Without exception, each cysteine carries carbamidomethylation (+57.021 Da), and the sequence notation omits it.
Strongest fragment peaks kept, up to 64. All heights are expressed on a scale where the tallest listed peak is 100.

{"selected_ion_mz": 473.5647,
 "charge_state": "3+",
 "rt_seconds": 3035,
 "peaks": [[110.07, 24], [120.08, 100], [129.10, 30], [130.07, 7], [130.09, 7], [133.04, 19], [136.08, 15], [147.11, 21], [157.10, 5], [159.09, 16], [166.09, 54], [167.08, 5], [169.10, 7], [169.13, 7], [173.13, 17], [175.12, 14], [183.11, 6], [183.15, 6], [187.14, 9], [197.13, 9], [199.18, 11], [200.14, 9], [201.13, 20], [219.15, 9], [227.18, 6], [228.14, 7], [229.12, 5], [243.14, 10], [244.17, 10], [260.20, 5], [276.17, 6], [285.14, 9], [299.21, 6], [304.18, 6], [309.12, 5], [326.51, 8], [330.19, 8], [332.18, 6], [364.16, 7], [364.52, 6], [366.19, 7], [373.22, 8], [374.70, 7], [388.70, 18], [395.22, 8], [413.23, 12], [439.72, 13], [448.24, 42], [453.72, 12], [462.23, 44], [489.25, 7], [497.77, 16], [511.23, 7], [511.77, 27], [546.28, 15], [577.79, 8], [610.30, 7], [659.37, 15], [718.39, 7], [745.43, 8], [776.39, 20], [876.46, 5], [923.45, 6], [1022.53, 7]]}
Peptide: KFHPEHFVCAF
Match confidence: near certain, 99%
PTMs: only the fixed ones | Elemental formula: C68H91N17O15S | Mass error: +8.5 ppm | Explained intensity: 42% | Backbone bonds with an ion: 6 of 10 | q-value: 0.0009 | Specificity: one end was not made by the enzyme
Matched peaks:
imm. H	110.07
imm. F	120.08
imm. C(cam)	133.04
y1	166.09
b2	276.17
int(HPE)	364.16
b6(2+)	388.70
b3-18	395.22
b3	413.23
b7-17(2+)	453.72
b7(2+)	462.23
b8(2+)	511.77
int(PEHFV)	610.30
b6	776.39
b8	1022.53

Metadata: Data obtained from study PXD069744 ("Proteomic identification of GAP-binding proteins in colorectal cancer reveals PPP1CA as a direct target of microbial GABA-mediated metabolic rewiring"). Sample species: Homo sapiens. The study looks for proteins that bind glyceraldehyde-3-phosphate (GAP) in colorectal cancer cells, as part of work linking microbial GABA, TPI1-generated GAP and YAP signalling in obesity-associated colorectal cancer. RKO cell lysates were incubated with GAP or DMSO vehicle in a drug affinity responsive target stability (DARTS) experiment, with three replicates each, and analysed by label-free proteomics. The sample: strain: RKO; material: cell lysate; health: colorectal cancer; treatment: glyceraldehyde 3-phosphate. The peptides result from digestion with trypsin. How were the spectra acquired? On Orbitrap Fusion Lumos, using HCD.